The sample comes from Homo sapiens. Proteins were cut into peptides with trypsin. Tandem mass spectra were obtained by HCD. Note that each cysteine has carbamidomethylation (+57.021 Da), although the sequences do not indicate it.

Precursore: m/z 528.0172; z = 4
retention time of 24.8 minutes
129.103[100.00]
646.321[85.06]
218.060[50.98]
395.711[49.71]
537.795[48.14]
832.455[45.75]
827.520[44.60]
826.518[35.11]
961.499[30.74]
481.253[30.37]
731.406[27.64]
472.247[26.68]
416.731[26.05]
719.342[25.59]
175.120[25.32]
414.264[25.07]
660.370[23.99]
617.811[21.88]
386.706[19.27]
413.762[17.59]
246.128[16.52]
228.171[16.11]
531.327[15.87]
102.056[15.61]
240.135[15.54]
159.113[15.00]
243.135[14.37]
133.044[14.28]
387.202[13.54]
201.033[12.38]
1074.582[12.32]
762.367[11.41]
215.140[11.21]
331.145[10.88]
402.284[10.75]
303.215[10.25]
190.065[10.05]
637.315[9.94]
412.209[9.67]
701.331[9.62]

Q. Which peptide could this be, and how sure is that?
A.
- KKMEDSVGCLETAEEVKR 99%

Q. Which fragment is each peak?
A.
imm(E): 102.056
b2++: 129.103
imm(C(cam)): 133.044
y1+: 175.120
internal GC-CO: 190.065
internal LE-CO: 215.140
internal GC: 218.060
internal VK: 228.171
internal LE: 243.135
y2+: 303.215
internal GCL: 331.145
y3+: 402.284
y10+++: 412.209
y7++: 416.731
y8-H2O++: 472.247
y8++: 481.253
y4+: 531.327
y9++: 537.795
y10++: 617.811
y11-H2O++: 637.315
y11++: 646.321
y5+: 660.370
b6-H2O+: 701.331
b6+: 719.342
y6+: 731.406
y7+: 832.455
y8+: 961.499
y9+: 1074.582